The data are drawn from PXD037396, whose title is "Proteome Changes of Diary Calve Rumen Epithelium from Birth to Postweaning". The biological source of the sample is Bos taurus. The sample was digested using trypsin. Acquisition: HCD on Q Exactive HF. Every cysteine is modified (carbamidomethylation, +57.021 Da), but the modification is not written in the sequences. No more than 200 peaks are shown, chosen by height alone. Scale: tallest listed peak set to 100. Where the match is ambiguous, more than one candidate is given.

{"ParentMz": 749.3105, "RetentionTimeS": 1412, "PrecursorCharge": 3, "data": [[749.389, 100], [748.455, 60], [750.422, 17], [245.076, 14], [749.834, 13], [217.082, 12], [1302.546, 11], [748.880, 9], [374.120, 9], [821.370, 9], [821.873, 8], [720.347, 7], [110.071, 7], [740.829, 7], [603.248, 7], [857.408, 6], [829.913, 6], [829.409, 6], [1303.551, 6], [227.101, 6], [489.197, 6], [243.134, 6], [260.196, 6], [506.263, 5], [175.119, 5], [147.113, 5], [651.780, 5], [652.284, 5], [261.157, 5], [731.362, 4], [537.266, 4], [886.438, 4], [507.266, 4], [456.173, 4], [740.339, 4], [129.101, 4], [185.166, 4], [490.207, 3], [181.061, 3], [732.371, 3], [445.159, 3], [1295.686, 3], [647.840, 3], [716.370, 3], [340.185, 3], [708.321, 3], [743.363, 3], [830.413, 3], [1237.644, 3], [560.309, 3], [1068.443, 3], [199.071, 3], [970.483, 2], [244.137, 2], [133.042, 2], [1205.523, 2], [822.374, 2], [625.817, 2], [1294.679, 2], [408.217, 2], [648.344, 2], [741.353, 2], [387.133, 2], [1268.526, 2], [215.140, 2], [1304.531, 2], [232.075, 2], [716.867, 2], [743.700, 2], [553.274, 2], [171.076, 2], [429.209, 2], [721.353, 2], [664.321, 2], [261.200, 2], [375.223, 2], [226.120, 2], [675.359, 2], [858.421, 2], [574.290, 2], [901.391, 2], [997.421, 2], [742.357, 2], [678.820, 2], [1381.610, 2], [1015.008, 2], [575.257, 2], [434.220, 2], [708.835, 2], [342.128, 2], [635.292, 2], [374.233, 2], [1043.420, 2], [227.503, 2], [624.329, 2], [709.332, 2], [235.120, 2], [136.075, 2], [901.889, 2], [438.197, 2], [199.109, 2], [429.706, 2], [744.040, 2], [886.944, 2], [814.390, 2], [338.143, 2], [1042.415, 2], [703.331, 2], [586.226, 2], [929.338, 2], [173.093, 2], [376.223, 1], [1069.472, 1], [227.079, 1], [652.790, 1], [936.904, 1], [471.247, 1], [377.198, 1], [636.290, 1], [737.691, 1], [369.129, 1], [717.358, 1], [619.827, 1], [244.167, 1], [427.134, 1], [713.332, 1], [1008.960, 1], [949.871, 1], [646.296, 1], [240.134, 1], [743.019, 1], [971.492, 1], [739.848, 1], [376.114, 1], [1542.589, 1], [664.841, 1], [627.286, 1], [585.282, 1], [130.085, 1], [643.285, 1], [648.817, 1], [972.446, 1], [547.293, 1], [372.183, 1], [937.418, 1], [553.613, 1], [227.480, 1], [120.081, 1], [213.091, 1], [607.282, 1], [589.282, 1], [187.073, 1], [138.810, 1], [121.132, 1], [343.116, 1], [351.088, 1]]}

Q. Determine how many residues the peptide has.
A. A total of 19 residues.

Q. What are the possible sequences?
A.
  DEEACPELPHACSCSEINK	0.99

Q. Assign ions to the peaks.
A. [(110.071, "immonium H"), (129.101, "y1-H2O"), (130.085, "y1-NH3"), (133.042, "immonium C(cam)"), (147.113, "y1"), (217.082, "a2"), (245.076, "b2"), (261.157, "y2"), (340.185, "internal PEL"), (374.120, "b3"), (374.233, "y3"), (387.133, "internal CPE"), (445.159, "b4"), (490.207, "y8-H2O++"), (603.248, "y10++"), (651.780, "y11++"), (652.284, "y11++ M+1"), (652.790, "y11++ M+2"), (708.321, "y12++"), (821.370, "y14++"), (821.873, "y14++ M+1"), (822.374, "y14++ M+2"), (901.391, "y15++"), (901.889, "y15++ M+1"), (936.904, "y16++"), (997.421, "y8"), (1068.443, "y9"), (1205.523, "y10"), (1302.546, "y11"), (1303.551, "y11 M+1")]

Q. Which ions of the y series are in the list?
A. y1, y2, y3, y8, y9, y10, y11, y12, y14, y15 and y16.